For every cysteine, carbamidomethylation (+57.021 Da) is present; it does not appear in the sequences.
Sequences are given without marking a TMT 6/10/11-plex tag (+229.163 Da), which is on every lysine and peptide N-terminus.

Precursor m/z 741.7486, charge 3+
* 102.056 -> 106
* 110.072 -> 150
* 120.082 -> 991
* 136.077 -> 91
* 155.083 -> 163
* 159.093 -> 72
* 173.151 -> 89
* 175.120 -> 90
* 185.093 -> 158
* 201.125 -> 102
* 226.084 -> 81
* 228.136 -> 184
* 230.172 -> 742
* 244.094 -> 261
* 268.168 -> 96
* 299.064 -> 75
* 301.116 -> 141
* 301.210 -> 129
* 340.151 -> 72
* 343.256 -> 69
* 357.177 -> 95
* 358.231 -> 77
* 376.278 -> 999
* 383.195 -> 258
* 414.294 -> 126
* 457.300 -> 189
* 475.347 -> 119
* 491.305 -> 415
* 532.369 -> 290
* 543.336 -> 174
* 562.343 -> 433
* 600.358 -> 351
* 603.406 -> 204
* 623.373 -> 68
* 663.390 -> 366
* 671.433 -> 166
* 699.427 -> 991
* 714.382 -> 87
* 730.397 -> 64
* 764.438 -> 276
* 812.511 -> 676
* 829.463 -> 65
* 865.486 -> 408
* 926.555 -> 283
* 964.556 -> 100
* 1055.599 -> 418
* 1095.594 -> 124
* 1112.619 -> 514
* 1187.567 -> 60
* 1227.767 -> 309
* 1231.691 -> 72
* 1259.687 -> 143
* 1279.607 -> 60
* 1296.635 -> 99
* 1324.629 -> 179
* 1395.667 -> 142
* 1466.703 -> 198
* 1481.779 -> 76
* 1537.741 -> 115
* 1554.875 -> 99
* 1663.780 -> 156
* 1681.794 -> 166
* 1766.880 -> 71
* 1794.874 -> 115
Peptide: AIEGVLNEGFVTTTADK (confidence 0.99)
Mods: only the fixed ones; Elemental formula: C93[13C]8H165N21[15N]2O32; Calculated mass: 2222.2200 Da; Matched intensity: 69%; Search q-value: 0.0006; Source protein: NADH-quinone oxidoreductase subunit B (nuoB, Q0KCS9); Location: 2-18; Protein's organism: Cupriavidus necator; Observed mass: 2222.224 Da; Order not shown by the fragments: none
Annotation: [(102.056, "imm(E)"), (120.082, "imm(F)"), (201.125, "internal VT"), (226.084, "internal NE-H2O"), (228.136, "internal LN"), (230.172, "whole tag"), (244.094, "internal NE"), (301.116, "internal NEG"), (301.210, "b1"), (357.177, "internal LNE"), (376.278, "y1"), (414.294, "b2"), (491.305, "y2"), (543.336, "b3"), (562.343, "y3"), (600.358, "b4"), (663.390, "y4"), (671.433, "a5"), (699.427, "b5"), (764.438, "y5"), (812.511, "b6"), (865.486, "y6"), (926.555, "b7"), (964.556, "y7"), (1055.599, "b8"), (1095.594, "b9-NH3"), (1112.619, "b9"), (1231.691, "a10"), (1259.687, "b10")]

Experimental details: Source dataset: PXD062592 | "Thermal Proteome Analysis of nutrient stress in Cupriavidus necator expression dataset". Sample: Cupriavidus necator H16. Recorded for this sample: strain: H16; material: cells. Proteolysis: trypsin. Run on Q Exactive. Fragment m/z values are singly charged equivalents where a charge could be assigned, and as recorded otherwise.